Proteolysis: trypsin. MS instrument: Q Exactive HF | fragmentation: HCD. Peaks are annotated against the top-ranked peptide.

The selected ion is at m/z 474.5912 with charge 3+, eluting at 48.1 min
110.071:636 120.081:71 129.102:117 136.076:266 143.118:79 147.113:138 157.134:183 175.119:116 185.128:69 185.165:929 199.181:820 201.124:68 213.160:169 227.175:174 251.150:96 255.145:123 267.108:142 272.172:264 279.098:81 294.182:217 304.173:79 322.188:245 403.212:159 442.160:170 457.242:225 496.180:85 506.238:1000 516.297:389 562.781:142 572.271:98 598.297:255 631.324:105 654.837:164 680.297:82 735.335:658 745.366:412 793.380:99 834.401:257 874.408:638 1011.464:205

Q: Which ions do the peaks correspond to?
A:
ion	m/z
y1	175.119
y2	272.172
y3	403.212
y4	516.297
y5	631.324
y6	745.366
y7	874.408
y8	1011.464
y8²⁺	506.238
y9²⁺	562.781
y10²⁺	598.297
y11²⁺	654.837
b2	227.175
y2-NH3	255.145
a2	199.181
internal-LA-CO	157.134
internal-LA	185.128
internal-LH	251.150
internal-HE	267.108
internal-ALH	322.188
internal-HEND	496.180
imm. H	110.071

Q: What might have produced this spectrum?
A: LLALHENDLMPR
Match confidence: 0.99
Other candidates: -

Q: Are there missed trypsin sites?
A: Zero missed sites.